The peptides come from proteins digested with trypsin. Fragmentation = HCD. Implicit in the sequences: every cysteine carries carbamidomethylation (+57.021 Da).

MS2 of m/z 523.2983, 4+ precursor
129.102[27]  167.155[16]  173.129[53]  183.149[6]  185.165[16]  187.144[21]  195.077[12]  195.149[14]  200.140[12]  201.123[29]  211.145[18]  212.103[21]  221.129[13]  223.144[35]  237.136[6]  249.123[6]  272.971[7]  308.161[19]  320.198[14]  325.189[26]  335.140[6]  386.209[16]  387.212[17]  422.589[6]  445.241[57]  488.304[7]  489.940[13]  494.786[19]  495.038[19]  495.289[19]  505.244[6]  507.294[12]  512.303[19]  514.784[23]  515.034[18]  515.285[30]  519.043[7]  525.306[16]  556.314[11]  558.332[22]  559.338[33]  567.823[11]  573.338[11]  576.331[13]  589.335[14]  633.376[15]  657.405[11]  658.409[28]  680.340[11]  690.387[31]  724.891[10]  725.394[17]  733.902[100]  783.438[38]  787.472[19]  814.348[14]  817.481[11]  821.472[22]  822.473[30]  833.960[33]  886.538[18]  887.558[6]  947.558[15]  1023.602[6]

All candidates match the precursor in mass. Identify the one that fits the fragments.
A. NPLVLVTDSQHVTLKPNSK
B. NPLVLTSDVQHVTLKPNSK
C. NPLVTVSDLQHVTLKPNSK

C
b and y ions that find a matching peak: 12 for A, 12 for B and 16 for C.

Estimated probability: 99%
Peak identities:
445.241,y(4)
573.338,y(5)
787.472,y(7)
886.538,y(8)
1023.602,y(9)
512.303,y(9)^2
576.331,y(10)^2
690.387,y(12)^2
733.902,y(13)^2
783.438,y(14)^2
833.960,y(15)^2
556.314,y(15)^3
589.335,y(16)^3
494.786,y(18)^4
212.103,b(2)
325.189,b(3)
525.306,b(5)
129.102,y(1)-H2O
567.823,y(10)-NH3^2
724.891,y(13)-H2O^2
725.394,y(13)-NH3^2
195.077,b(2)-NH3
308.161,b(3)-NH3
507.294,b(5)-H2O
519.043,prec-NH3^4
173.129,int(VT-CO)
183.149,int(PL-CO)
201.123,int(VT)
211.145,int(PL)
237.136,int(HV)
495.038,y(18)^4 13C
495.289,y(18)^4 13C2